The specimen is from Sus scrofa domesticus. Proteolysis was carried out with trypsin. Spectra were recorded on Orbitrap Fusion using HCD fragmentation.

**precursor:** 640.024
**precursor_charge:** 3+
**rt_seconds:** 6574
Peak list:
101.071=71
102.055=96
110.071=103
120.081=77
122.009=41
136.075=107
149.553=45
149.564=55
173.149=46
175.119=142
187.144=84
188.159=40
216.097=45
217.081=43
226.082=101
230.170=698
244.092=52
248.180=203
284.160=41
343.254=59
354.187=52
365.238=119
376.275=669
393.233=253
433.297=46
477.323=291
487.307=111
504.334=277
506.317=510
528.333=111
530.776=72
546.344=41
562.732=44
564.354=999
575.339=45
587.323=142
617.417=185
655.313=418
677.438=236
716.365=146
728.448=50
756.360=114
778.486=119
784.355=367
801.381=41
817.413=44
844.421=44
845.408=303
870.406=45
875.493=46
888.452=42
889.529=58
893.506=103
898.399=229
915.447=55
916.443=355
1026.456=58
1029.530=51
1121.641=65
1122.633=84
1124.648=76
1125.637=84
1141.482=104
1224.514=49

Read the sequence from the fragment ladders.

The precursor ion at m/z 640.024 carries charge 3+, so its neutral mass is 1917.050 Da.

Beginning at water plus a proton (19.018), read the y ions from the C-terminus:
y1 376.275: +357.257 = K(+229.16)
y2 504.334: +128.059 = Q
y3 617.417: +113.083 = L/I
y? 889.529: +272.112 = a stretch of undetermined residues
Delta mass, final y ion to intact peptide (MH+): 1028.53 = a stretch of undetermined residues

b ions, from the N-terminus, starting at a proton (1.007):
b1 343.254: +342.247 = L/I with the terminal +229.16
b3 587.323: +244.069 = a gap that may be D + E, or M(+15.99) + P (this step gives no order)
b4 716.365: +129.042 = E
b5 845.408: +129.043 = perhaps E
b6 916.443: +71.035 = A
b7 1029.530: +113.087 = L/I

The steps fix [+229.1629]-L[gap 244.069]E[gap 129.043]AL[gap 272.112]LQK[+229.1629], where a mass stands for residues that they leave open. Leu and Ile weigh the same, so both are written L.

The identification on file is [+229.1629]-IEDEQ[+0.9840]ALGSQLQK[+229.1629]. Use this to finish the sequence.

The gap of 244.069 is ED, calculated 244.070.
The gap of 129.043 is Q[+0.9840], calculated 129.043.
The gap of 272.112 is GSQ, calculated 272.112.
Peptide mass: 1917.046 Da (calculated).

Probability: 99%
Annotation:
101.071  immonium Q
102.055  immonium E
230.170  intact tag
343.254  b1
376.275  y1
487.307  y2-NH3
504.334  y2
587.323  b3
617.417  y3
716.365  b4
728.448  y4-NH3
817.413  a5
845.408  b5
888.452  a6
889.529  y6
916.443  b6
1029.530  b7